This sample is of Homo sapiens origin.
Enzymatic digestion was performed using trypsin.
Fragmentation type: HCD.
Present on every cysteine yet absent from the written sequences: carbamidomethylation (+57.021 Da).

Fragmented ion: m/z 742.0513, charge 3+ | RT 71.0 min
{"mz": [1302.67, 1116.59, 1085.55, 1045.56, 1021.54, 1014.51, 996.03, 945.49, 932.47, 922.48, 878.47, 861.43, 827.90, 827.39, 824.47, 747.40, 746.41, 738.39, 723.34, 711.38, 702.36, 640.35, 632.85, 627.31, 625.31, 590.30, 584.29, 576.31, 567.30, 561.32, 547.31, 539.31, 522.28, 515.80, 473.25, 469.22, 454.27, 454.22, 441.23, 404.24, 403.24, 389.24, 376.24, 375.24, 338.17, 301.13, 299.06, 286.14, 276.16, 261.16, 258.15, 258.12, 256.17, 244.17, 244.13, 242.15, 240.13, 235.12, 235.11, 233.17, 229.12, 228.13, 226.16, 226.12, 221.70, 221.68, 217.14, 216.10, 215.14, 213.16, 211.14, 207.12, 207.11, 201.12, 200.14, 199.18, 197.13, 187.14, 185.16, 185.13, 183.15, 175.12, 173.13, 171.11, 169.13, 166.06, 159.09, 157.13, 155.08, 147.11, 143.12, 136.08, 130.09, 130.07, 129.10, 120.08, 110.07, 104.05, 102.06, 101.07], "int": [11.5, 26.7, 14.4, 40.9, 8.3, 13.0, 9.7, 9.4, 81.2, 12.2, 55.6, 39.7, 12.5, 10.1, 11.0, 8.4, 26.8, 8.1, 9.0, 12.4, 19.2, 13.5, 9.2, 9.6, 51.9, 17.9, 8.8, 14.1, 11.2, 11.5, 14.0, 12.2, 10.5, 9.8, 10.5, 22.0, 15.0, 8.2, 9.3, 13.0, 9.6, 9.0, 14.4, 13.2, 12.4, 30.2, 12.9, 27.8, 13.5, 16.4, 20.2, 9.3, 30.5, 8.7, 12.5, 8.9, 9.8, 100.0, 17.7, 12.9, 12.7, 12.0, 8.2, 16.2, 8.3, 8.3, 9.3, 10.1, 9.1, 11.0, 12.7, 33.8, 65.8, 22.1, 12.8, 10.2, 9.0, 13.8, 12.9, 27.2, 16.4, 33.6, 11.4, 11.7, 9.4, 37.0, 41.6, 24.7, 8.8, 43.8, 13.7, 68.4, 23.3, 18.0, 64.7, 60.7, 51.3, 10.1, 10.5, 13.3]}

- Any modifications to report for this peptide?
  No, none.

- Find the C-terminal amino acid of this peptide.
  K = lysine.

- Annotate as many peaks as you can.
  101.07 is immonium Q, 102.06 is immonium E, 110.07 is immonium H, 120.08 is immonium F, 129.10 is y1-H2O, 130.09 is y1-NH3, 147.11 is y1, 159.09 is immonium W, 207.11 is a2, 235.11 is b2, 256.17 is internal AIA, 258.15 is y2-H2O, 276.16 is y2, 389.24 is y3, 441.23 is a4, 454.27 is internal PIDK, 469.22 is b4, 547.31 is y5, 590.30 is b10^2, 640.35 is internal PIDKW, 711.38 is internal PIDKWA, 746.41 is y7, 861.43 is y8, 878.47 is y16^2, 922.48 is b8, 932.47 is y9, 1045.56 is y10, 1116.59 is y11, 1302.67 is y12

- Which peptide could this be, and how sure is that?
  #1 SFPHPIDKWAIADAQSAIEK: very high

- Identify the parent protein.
  Son of sevenless homolog 1 (SOS1, Q07889), residues 77 to 96.